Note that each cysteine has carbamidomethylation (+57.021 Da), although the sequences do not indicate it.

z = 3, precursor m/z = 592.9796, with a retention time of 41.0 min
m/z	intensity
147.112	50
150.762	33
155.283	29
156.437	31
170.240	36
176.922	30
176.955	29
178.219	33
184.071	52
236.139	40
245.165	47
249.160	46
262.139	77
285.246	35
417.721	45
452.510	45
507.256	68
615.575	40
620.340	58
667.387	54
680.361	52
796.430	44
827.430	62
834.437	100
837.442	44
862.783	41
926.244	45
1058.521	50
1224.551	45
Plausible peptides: {"[+26.0157]-LTEHIVDFENVGHLK": 0.80, "anything else": 0.20}
What each peak is:
ion	m/z
y1	147.112
y6	667.387
y7	796.430
y9	1058.521
b4	507.256
b5	620.340
b7	834.437
b7²⁺	417.721

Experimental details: The sample is from Flavobacterium johnsoniae UW101. Conditions of this sample: strain: UW101; extract: SDS-PAGE gel bands, trypsin digest. The digest was prepared with trypsin. Spectra from Orbitrap Fusion Lumos.